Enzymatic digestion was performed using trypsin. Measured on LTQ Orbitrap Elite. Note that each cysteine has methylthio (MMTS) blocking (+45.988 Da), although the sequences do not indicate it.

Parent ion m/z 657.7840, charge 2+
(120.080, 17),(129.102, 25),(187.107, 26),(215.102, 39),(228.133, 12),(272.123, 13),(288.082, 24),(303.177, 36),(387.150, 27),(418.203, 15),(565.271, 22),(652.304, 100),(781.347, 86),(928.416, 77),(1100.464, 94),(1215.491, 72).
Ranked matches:
1) VDGDFESFDGAR [0.99]
Modified residues: none | Backbone bonds with an ion: 9 of 11 | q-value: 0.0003 | Order not fixed by the main ion series: G10-R12
Fragment ions: y3 +GAR at 303.177, y4 +D at 418.203, y5 +F at 565.271, y6 +S at 652.304, y7 +E at 781.347, y8 +F at 928.416, y10 +GD at 1100.464, y11 +D at 1215.491, b2 +VD at 215.102, b3 +G at 272.123, b4 +D at 387.150, a2 at 187.107, internal-DGD at 288.082, immonium F at 120.080